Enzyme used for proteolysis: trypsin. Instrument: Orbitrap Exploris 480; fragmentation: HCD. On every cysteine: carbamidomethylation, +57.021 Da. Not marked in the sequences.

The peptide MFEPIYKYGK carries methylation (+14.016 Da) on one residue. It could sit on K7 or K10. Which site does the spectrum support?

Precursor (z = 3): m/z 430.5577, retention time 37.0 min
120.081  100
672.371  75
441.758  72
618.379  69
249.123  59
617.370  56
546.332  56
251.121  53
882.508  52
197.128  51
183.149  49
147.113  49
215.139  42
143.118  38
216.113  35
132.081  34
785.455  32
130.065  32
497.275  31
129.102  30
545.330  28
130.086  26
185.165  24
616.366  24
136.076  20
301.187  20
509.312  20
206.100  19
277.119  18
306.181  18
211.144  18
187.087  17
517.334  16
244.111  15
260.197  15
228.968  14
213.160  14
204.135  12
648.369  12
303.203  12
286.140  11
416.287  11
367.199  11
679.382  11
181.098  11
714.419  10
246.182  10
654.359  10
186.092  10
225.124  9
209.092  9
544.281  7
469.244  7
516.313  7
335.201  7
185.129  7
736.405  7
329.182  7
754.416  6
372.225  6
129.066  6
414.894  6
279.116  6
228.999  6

Answer: K7 (MFEPIYK(me)YGK). y1+ at 147.113, y2+ at 204.135 and y3+ at 367.199 can be matched with the modification on K7, but not with it on K10.

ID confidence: highly likely, 90%
Marked peaks: {"immonium F": 120.081, "y5+": 672.371, "y7++": 441.758, "a2+": 251.121, "y7+": 882.508, "y1+": 147.113, "y6+": 785.455, "y8-H2O++": 497.275, "y1-H2O+": 129.102, "y1-NH3+": 130.086, "immonium Y": 136.076, "y4+": 509.312, "y2+": 204.135, "y3+": 367.199, "PIYK(me)Y internal": 679.382, "YK(me)Y internal": 469.244, "PIYK(me)YG internal": 736.405, "b2+": 279.116}